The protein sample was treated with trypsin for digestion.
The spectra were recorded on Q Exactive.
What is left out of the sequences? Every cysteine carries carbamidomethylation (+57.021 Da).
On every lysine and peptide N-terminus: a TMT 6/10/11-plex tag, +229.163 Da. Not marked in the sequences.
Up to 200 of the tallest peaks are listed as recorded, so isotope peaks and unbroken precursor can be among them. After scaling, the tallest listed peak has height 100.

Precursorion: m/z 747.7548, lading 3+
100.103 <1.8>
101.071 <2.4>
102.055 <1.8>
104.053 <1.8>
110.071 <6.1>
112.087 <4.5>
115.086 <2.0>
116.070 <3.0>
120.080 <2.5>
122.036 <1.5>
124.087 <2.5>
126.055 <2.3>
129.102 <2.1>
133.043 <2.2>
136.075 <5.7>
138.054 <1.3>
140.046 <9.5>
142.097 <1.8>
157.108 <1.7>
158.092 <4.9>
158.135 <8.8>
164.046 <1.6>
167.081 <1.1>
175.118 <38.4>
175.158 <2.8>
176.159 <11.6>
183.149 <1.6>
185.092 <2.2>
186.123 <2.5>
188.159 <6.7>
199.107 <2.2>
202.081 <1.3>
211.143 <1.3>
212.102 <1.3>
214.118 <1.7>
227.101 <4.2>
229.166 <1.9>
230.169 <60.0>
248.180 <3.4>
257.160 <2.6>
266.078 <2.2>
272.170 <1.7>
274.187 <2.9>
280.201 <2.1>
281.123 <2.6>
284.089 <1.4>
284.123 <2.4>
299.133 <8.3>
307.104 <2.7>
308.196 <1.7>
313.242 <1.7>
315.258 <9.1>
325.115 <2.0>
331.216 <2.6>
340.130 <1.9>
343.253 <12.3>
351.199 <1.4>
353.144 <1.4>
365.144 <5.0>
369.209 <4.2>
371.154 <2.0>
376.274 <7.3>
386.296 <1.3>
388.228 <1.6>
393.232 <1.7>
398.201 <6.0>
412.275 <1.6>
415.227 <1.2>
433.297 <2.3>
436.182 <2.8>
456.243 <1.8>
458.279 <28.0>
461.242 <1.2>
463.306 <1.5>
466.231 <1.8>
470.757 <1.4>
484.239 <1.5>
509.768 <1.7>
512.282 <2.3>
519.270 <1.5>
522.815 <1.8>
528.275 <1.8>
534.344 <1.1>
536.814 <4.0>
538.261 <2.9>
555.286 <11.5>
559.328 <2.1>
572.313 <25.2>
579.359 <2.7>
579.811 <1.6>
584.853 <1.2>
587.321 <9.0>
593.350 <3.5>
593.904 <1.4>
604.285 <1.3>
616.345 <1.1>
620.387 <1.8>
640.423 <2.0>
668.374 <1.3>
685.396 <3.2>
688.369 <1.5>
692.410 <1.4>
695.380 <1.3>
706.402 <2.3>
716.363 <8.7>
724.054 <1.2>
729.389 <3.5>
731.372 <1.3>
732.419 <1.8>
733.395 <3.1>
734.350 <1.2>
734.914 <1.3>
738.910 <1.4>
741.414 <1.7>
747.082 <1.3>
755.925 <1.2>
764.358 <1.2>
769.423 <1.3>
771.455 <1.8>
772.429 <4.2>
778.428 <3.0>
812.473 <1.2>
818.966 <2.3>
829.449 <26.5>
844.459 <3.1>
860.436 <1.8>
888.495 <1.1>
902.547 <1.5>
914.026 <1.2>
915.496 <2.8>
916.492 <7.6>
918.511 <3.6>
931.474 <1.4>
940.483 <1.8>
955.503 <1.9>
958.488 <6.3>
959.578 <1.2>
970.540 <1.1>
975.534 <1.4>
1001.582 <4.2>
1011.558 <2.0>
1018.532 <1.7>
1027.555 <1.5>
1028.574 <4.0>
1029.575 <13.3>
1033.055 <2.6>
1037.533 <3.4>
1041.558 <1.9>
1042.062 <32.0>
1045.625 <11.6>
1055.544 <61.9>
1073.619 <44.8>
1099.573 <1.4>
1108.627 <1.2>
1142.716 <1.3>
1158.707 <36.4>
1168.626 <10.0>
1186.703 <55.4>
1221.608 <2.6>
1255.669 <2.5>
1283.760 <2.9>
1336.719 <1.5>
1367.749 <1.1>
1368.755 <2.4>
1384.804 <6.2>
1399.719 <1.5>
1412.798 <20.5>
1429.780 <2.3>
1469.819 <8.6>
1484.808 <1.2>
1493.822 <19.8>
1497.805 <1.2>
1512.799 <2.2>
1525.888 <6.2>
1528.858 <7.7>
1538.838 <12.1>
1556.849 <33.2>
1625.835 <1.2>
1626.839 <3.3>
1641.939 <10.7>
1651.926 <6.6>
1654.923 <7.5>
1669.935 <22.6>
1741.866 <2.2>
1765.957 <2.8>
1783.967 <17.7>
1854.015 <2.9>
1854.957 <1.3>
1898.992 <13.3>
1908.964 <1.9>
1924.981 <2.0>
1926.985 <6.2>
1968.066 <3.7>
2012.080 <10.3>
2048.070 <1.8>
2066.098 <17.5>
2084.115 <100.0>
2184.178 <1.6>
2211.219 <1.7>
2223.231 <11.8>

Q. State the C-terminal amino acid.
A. R, arginine.

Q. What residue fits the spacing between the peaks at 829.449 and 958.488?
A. Delta = 129.039; match: glutamate (E) (residue mass 129.043).

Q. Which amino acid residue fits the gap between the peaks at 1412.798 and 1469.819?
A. Observed difference: 57.021. Matching residue: glycine (G). Residue mass: 57.021.

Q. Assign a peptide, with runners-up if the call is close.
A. LDEEKLPEGSIPSNVR [firm, 99%]

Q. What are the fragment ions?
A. 175.12 (y1+ +R); 274.19 (y2+ +V); 388.23 (y3+ +N); 572.31 (y5+ +PS); 685.40 (y6+ +I); 772.43 (y7+ +S); 829.45 (y8+ +G); 415.23 (y8++); 958.49 (y9+ +E); 1055.54 (y10+ +P); 528.28 (y10++); 1168.63 (y11+ +L); 1525.89 (y12+ +K); 1654.92 (y13+ +E); 1783.97 (y14+ +E); 1898.99 (y15+ +D); 343.25 (b1+ +L); 458.28 (b2+ +D); 587.32 (b3+ +E); 716.36 (b4+ +E); 1073.62 (b5+ +K); 1186.70 (b6+ +L); 1283.76 (b7+ +P); 1412.80 (b8+ +E); 1469.82 (b9+ +G); 1556.85 (b10+ +S); 1669.94 (b11+ +I); 1854.02 (b13+ +PS); 1968.07 (b14+ +N); 157.11 (y1-H2O+); 158.09 (y1-NH3+); 257.16 (y2-NH3+); 555.29 (y5-NH3+); 668.37 (y6-NH3+); 940.48 (y9-H2O+); 1037.53 (y10-H2O+); 519.27 (y10-H2O++); 818.97 (y13-H2O++); 1765.96 (y14-H2O+); 584.85 (b6-H2O++); 1538.84 (b10-H2O+); 1651.93 (b11-H2O+); 918.51 (b13-H2O++); 975.53 (b14-H2O++); 315.26 (a1+); 559.33 (a3+); 688.37 (a4+); 1045.63 (a5+); 1158.71 (a6+); 1384.80 (a8+); 1528.86 (a10+); 1641.94 (a11+); 167.08 (internal PS-H2O); 183.15 (internal LP-CO); 185.09 (internal PS); 186.12 (internal NV-CO); 199.11 (internal PE-CO); 202.08 (internal SN); 211.14 (internal LP); 214.12 (internal NV); 227.10 (internal PE); 281.12 (internal PSN-H2O); 284.12 (internal PEG); 299.13 (internal PSN); 371.15 (internal PEGS); 398.20 (internal PSNV); 484.24 (internal PEGSI); 616.35 (internal EEK); 731.37 (internal DEEK); 102.06 (imm E); 112.09 (imm R-NH3); 230.17 (whole tag)

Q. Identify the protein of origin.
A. UDP-glucuronosyltransferase (NEMVEDRAFT_v1g16449, A7SKE2), residues 49 to 64.

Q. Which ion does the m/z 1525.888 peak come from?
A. m/z 1525.888 is y12+: the last 12 residues (KLPEGSIPSNVR), charge 1+.